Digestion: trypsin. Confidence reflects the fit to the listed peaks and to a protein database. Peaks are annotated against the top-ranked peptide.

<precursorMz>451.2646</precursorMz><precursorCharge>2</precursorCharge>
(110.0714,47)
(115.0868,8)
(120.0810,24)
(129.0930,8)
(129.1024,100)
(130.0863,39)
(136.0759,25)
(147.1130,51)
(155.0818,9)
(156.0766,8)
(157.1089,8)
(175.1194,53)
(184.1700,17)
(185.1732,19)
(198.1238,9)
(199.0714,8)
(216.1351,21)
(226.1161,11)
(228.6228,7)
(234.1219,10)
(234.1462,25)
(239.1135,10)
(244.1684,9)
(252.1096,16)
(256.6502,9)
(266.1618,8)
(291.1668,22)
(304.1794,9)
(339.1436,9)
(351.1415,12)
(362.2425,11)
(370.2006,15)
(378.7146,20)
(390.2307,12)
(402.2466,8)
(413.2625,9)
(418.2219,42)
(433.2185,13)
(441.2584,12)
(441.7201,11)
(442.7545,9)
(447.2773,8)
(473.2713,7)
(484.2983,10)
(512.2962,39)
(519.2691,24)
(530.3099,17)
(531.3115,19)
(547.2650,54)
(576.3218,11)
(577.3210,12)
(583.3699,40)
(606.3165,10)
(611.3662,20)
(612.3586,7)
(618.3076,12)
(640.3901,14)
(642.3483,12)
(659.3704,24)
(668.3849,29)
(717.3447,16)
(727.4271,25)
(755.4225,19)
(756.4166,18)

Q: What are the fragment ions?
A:
mz,ion
147.1130,y1
234.1462,y2
291.1668,y3
390.2307,y4
441.2584,b4
512.2962,b5
256.6502,b5^2
611.3662,b6
668.3849,b7
755.4225,b8
129.1024,y1-18
130.0863,y1-17
216.1351,y2-18
413.2625,a4
484.2983,a5
583.3699,a6
640.3901,a7
727.4271,a8
442.7545,prec-17^2

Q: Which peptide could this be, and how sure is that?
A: RGQVAVGSK
Certainty: 99%
Close rivals: none

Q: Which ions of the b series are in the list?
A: b4, b5, b6, b7 and b8.

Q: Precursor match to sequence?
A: Theory gives m/z 451.2643; the error is then +0.6 ppm.

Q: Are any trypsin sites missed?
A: 1: after R1.

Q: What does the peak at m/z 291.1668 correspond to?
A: The peak at m/z 291.1668 belongs to y3, i.e. the last 3 residues (GSK), charge 1+.